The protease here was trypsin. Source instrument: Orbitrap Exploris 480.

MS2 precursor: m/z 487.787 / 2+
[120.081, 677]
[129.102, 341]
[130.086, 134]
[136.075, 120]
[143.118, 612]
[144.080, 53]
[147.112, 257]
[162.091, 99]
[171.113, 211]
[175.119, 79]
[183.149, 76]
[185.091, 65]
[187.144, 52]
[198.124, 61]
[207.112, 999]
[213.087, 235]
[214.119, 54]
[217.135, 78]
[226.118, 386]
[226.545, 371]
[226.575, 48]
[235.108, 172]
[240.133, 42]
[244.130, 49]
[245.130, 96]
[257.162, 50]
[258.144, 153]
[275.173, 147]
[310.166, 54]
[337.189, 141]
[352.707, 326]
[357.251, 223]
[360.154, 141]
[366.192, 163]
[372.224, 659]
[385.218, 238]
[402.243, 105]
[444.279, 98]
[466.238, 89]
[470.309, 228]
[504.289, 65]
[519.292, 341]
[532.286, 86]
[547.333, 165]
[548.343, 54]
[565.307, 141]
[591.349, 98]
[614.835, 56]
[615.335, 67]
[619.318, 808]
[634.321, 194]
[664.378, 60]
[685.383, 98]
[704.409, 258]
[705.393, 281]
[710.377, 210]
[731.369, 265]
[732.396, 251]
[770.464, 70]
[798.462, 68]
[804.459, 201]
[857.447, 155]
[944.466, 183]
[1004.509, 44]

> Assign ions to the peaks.
120.081 (Imm-F) | 143.118 (a(2)) | 129.102 (y(1)-H2O) | 705.393 (y(6)) | 147.112 (y(1)) | 357.251 (y(3)) | 171.113 (b(2)) | 804.459 (y(7)) | 130.086 (y(1)-NH3) | 444.279 (y(4)) | 591.349 (y(5))

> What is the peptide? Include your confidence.
GIVNFSPIK
Estimated probability: 99%
Other possibilities: none in contention
Looks chimeric with: SFIRDIPDFPQK, charge 3, m/z 488.26; its peaks: 235.108 (b(2)) | 275.173 (y(2)) | 372.224 (y(3)) | 504.289 (b(4)) | 519.292 (y(4)) | 619.318 (b(5)) | 634.321 (y(5)) | 731.369 (y(6))